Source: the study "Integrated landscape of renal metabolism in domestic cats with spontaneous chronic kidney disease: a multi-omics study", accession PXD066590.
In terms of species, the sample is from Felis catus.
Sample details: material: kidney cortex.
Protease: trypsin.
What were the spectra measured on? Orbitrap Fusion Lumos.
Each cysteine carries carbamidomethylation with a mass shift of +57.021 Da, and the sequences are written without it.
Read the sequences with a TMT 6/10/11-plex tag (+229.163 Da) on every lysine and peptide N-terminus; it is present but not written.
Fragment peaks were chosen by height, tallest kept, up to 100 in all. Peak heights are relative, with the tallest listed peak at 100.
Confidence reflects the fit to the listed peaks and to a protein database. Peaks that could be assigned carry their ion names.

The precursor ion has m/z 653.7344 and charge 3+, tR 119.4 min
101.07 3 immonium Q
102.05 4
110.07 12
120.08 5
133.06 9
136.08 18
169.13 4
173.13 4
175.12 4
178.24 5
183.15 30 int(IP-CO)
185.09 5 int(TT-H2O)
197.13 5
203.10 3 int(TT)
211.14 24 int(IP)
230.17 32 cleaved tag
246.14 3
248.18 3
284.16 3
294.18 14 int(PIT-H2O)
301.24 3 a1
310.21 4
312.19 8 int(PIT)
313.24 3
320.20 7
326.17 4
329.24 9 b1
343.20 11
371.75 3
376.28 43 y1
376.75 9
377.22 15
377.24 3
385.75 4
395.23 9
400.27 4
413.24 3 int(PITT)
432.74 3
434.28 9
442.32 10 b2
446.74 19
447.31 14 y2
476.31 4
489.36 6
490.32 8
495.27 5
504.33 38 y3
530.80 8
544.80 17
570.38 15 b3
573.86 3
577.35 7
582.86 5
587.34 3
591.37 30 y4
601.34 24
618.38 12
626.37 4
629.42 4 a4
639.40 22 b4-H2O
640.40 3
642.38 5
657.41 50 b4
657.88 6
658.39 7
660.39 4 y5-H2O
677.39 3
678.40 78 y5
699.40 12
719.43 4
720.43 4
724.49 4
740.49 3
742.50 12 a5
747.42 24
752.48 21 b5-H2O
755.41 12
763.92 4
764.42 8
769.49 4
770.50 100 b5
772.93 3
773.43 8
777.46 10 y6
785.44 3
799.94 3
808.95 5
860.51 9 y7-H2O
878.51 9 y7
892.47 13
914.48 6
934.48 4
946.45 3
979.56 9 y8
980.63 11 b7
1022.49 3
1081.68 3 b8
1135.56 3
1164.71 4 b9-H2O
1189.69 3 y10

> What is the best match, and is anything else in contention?
VIQSIPITTVSSGAK
ID confidence: 99%

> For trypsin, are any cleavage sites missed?
Missed sites: 0.